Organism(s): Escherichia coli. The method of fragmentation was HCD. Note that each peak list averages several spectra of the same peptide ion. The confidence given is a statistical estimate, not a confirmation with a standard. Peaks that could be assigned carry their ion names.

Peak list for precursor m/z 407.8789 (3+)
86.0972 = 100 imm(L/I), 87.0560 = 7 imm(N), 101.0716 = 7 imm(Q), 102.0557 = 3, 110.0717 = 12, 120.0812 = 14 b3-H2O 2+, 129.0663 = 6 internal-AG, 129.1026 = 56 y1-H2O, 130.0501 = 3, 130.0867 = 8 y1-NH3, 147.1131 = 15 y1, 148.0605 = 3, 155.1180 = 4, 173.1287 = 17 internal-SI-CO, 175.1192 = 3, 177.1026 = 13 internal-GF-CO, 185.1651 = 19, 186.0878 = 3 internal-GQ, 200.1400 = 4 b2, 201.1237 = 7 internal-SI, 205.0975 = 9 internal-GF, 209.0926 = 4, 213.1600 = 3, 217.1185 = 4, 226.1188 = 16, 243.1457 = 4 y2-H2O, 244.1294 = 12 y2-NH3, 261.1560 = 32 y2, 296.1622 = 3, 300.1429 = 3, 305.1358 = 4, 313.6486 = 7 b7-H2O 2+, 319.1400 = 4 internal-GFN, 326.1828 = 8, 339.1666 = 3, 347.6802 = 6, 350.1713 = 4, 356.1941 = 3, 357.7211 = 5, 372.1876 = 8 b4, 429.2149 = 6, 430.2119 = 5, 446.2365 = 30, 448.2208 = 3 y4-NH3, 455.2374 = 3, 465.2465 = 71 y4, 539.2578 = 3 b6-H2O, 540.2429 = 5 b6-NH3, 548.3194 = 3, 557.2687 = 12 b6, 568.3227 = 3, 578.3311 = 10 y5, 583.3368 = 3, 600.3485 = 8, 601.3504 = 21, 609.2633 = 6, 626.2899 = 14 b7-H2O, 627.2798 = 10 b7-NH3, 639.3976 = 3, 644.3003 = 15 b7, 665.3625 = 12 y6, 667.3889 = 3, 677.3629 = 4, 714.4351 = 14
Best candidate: KAGDGQSIGFNK
ID confidence: 0.99
Runners-up: none
Modified residues: none | Calculated monoisotopic mass: 1220.6149 Da | Intensity explained: 69% | Stretches of unproven order: K1-A2, G3-D4, G5-Q6, G9-F10